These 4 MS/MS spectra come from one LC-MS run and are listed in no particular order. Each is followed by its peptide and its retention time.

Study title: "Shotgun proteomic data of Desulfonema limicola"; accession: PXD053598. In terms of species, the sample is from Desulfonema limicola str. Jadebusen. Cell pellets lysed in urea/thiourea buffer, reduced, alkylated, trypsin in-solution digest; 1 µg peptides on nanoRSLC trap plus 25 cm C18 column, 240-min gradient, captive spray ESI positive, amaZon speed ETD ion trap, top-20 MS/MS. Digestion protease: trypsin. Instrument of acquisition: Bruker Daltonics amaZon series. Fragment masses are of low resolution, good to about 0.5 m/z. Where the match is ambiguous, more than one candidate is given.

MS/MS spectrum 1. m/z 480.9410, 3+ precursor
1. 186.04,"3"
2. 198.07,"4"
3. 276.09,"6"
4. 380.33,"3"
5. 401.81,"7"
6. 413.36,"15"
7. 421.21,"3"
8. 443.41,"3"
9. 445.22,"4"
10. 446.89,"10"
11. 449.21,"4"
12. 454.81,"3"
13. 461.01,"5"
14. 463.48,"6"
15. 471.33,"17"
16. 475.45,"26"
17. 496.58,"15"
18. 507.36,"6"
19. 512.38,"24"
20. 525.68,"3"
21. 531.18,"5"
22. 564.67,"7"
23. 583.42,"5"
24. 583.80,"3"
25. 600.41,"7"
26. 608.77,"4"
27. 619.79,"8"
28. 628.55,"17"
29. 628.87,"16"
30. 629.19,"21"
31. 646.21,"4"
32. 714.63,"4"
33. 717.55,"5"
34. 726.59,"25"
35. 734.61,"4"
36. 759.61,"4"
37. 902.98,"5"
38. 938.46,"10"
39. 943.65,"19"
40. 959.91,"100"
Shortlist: {"GKGANSTVTIVHTR": 0.99}
Fragment annotation: 186.04 b(2); 413.36 y(3) or y(7)²⁺; 507.36 y(9)²⁺; 512.38 y(4); 564.67 y(10)²⁺; 583.42 b(12)²⁺; 619.79 y(12)-H2O²⁺ or y(12)-NH3²⁺; 628.55 y(12)²⁺; 726.59 y(6)
RT: 37.2 min

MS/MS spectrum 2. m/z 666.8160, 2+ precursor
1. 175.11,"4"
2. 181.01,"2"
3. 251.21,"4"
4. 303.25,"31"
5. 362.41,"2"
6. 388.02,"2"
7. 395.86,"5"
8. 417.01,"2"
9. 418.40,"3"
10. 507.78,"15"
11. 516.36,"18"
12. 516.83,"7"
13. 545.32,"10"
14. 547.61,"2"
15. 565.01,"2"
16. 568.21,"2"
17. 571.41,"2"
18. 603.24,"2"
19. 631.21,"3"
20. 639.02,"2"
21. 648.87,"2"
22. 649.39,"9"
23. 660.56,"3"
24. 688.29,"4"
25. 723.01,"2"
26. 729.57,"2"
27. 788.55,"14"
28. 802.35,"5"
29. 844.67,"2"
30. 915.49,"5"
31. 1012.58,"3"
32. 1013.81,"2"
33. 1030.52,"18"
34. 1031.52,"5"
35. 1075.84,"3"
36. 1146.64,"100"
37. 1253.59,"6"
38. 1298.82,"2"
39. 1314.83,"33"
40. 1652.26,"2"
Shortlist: {"ADDQDEGAIDKR": 0.99}
Fragment annotation: 175.11 y(1); 303.25 y(2); 418.40 y(3); 516.36 y(9)²⁺; 545.32 b(5); 788.55 y(7); 802.35 b(8); 915.49 b(9); 1012.58 b(10)-H2O; 1030.52 b(10); 1146.64 y(10)
RT: 21.3 min

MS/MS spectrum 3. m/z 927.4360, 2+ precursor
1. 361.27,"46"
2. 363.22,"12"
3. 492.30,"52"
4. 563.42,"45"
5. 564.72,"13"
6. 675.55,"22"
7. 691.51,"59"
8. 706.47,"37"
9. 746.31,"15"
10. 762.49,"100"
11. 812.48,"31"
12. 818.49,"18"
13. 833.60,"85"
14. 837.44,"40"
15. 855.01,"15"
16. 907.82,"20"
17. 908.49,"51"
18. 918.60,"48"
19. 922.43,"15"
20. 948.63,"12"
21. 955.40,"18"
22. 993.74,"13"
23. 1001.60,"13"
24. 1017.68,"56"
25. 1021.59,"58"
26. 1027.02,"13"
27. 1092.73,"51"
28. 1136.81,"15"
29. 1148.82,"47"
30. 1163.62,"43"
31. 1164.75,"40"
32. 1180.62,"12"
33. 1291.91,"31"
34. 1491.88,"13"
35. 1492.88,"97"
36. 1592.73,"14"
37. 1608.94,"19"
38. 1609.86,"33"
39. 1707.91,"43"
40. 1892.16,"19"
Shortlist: {"AC(cam)MPFVMALAAQAMDVK": 0.99}
Fragment annotation: 361.27 y(3); 363.22 b(3); 492.30 y(4); 563.42 y(5); 691.51 y(6); 706.47 b(6); 762.49 y(7); 833.60 y(8); 837.44 b(7); 908.49 b(8); 918.60 precursor-H2O²⁺; 1017.68 y(10); 1021.59 b(9); 1092.73 b(10); 1148.82 y(11); 1163.62 b(11); 1164.75 b(11) 13C; 1491.88 y(14); 1608.94 b(15); 1707.91 b(16)
RT: 188.0 min

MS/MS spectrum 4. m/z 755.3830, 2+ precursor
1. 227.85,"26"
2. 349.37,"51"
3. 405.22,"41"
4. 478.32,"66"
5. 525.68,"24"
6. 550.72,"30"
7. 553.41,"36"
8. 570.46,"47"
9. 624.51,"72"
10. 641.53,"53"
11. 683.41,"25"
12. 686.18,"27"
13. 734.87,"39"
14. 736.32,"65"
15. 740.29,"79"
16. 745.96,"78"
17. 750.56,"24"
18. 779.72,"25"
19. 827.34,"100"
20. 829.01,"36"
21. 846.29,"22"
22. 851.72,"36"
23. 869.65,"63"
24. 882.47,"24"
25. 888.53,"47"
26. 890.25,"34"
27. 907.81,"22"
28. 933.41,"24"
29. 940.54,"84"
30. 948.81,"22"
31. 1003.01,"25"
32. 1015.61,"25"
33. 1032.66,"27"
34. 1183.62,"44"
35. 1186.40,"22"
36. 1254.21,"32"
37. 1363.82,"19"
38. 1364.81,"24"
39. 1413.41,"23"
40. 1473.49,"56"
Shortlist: {"GGIVNEADLYEAMK": 0.99}
Fragment annotation: 349.37 y(3); 478.32 y(4); 553.41 b(6)-NH3; 570.46 b(6); 624.51 b(7)-NH3 or y(5)-NH3; 641.53 y(5) or b(7); 869.65 y(7); 940.54 y(8); 1015.61 b(10)-NH3; 1032.66 b(10); 1183.62 y(10); 1363.82 b(13)
RT: 113.0 min